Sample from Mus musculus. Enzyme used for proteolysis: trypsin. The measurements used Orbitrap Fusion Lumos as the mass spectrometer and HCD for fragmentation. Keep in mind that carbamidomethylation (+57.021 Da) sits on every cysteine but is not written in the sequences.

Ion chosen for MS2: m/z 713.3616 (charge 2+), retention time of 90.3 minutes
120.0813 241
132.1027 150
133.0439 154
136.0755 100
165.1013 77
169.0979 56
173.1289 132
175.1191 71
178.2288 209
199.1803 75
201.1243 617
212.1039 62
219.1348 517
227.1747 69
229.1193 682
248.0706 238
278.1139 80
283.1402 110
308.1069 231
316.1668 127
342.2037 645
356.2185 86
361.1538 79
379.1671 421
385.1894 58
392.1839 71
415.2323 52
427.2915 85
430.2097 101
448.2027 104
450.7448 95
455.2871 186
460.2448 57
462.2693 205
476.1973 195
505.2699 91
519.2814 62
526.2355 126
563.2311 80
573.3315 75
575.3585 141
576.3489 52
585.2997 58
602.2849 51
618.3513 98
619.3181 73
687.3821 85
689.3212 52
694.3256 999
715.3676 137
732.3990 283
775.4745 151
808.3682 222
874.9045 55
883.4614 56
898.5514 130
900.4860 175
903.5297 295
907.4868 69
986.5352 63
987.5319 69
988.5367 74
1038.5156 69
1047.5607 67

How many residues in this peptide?
Residues: 12.

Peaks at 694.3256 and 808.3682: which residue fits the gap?
Between the peaks lies a gap of 114.0426, matching asparagine (N), for which the residue mass is 114.0429.

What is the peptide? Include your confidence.
VELLYNPAFCSL (99%)

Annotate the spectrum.
120.0813,immonium F
132.1027,y1+
133.0439,immonium C(cam)
136.0755,immonium Y
169.0979,PA internal
199.1803,LL-CO internal
201.1243,a2+
212.1039,NP internal
219.1348,y2+
227.1747,LL internal
229.1193,b2+
248.0706,CS internal
278.1139,YN internal
283.1402,NPA internal
308.1069,FC internal
316.1668,PAF internal
342.2037,b3+
356.2185,ELL internal
361.1538,y3-H2O+
379.1671,y3+
427.2915,a4+
430.2097,NPAF internal
455.2871,b4+
476.1973,PAFC internal
519.2814,ELLY internal
526.2355,y4+
563.2311,PAFCS internal
618.3513,b5+
694.3256,y6+
715.3676,b6-NH3+
732.3990,b6+
808.3682,y7+
883.4614,b8-NH3+
900.4860,b8+
1047.5607,b9+

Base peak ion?
You are looking at y6+ at m/z 694.3256, which corresponds to the last 6 residues (PAFCSL), charge 1+.

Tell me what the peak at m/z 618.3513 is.
That's b5+ at m/z 618.3513, in other words the first 5 residues (VELLY), charge 1+.

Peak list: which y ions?
y1, y2, y3, y4, y6 and y7.

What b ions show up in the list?
b2, b3, b4, b5, b6, b8 and b9.